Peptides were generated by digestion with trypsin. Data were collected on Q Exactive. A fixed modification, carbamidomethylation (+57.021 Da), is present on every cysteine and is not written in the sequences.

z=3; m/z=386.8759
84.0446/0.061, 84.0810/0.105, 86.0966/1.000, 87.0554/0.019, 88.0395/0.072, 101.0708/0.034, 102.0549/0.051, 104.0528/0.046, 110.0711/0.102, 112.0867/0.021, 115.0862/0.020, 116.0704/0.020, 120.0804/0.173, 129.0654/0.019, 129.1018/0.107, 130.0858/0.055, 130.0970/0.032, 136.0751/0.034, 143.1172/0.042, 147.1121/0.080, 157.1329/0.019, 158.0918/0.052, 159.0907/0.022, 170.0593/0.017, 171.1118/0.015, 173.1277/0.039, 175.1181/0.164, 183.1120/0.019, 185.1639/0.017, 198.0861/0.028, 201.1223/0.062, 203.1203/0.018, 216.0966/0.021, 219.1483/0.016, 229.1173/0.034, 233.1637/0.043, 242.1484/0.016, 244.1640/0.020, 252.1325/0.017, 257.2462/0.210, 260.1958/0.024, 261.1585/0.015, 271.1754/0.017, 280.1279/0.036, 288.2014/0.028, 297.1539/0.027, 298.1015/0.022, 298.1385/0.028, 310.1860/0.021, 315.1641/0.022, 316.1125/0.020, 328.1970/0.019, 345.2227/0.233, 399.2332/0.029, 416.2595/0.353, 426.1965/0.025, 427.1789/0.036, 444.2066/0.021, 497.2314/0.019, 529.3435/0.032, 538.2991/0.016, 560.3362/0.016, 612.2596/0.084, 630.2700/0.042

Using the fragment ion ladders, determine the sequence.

The neutral mass calculated from the precursor m/z 386.8759 and charge 3+ is 1157.606 Da.

y series | from C-terminus | start H2O + H+ (19.018):
y1 175.1181: +156.1003 = R
y2 288.2014: +113.0833 = L/I
y3 345.2227: +57.0213 = G
y4 416.2595: +71.0368 = A
y5 529.3435: +113.0840 = L/I
From: last y ion; to: whole peptide (MH+); difference: 629.27 = a gap that this step does not resolve

b ladder from the N-terminus, baseline proton = 1.007:
b2 216.0966: +215.0893 = possibly N + T, or Q + S
b3 315.1641: +99.0675 = V
b4 444.2066: +129.0425 = E
b? 630.2700: +186.0634 = possibly W, or A + D, or E + G

The steps fix [215.0893]VE[186.0634]LAGLR, where a mass stands for residues that they leave open. Read L as L or I.

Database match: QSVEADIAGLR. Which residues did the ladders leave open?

QS weighs 215.091, for the gap of 215.0893.
AD weighs 186.064, for the gap of 186.0634.
Whole peptide: calculated 1157.604 Da, measured 1157.606.

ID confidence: 0.99
Assigned peaks: 84.0446 = immonium E-H2O, 86.0966 = immonium L/I, 88.0395 = immonium D, 101.0708 = a1, 102.0549 = immonium E, 112.0867 = immonium R-NH3, 129.0654 = AG internal, 143.1172 = GL-CO internal, 158.0918 = y1-NH3, 171.1118 = GL internal, 175.1181 = y1, 198.0861 = b2-H2O, 201.1223 = VE-CO internal, 216.0966 = b2, 229.1173 = VE internal, 242.1484 = IAG internal, 271.1754 = y2-NH3, 288.2014 = y2, 297.1539 = b3-H2O, 298.1015 = EAD-H2O internal, 298.1385 = b3-NH3, 315.1641 = b3, 316.1125 = EAD internal, 328.1970 = y3-NH3, 345.2227 = y3, 399.2332 = y4-NH3, 416.2595 = y4, 426.1965 = b4-H2O, 427.1789 = b4-NH3, 444.2066 = b4, 497.2314 = b5-H2O, 529.3435 = y5, 612.2596 = b6-H2O, 630.2700 = b6